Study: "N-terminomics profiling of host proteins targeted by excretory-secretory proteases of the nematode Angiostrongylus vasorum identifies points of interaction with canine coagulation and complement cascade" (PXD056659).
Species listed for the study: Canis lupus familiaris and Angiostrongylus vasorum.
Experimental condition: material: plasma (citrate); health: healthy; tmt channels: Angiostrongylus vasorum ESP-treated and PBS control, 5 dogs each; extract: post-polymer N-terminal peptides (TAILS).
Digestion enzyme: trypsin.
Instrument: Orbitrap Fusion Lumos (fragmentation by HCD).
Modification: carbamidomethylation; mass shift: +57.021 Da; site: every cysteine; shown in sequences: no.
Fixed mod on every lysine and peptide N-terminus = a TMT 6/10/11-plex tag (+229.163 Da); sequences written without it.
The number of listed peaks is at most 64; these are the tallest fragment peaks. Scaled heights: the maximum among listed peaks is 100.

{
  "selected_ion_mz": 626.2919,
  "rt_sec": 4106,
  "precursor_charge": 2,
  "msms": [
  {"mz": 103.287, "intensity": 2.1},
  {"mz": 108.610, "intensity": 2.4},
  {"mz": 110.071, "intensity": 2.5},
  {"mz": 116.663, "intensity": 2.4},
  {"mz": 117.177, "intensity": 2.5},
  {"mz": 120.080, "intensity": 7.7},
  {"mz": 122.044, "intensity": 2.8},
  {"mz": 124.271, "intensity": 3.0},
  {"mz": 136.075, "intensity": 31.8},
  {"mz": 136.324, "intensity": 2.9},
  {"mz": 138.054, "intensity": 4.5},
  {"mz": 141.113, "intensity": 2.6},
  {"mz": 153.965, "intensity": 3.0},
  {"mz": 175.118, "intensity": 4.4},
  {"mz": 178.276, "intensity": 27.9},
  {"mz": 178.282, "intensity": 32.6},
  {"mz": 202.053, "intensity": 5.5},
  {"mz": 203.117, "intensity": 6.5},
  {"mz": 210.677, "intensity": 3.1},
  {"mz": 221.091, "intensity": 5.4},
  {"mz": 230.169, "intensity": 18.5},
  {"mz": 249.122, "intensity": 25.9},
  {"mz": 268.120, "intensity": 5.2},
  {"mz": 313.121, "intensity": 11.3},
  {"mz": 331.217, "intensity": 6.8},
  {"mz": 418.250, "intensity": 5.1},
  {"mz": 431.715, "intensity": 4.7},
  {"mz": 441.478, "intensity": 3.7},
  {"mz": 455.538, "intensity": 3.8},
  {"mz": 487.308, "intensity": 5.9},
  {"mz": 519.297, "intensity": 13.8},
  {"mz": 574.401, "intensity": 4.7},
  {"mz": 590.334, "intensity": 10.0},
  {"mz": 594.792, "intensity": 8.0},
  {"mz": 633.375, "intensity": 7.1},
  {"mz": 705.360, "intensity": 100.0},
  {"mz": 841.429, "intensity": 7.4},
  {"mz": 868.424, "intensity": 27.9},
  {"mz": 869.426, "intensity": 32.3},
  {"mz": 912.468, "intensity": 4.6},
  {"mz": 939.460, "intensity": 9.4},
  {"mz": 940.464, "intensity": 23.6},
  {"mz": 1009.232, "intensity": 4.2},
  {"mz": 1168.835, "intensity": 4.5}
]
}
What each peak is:
m/z 120.080: imm. F
m/z 136.075: imm. Y
m/z 230.169: tag ion
m/z 249.122: y2-CH4SO+
m/z 313.121: y2+
m/z 331.217: b1+
m/z 418.250: b2+
m/z 519.297: b3+
m/z 590.334: b4+
m/z 705.360: b5+
m/z 868.424: b6+
m/z 939.460: b7+
Ranking:
1) TSTADYAM[Oxidation]F (confident)
Monoisotopic mass: 1250.5692 Da | Precursor error: +0.0 ppm | Bonds covered: 7 of 8 | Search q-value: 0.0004 | From protein: Fibrinogen gamma chain (FGG, A0A8P0TNR1) | Location: 283-291 | Precursor neutral mass: 1250.569 Da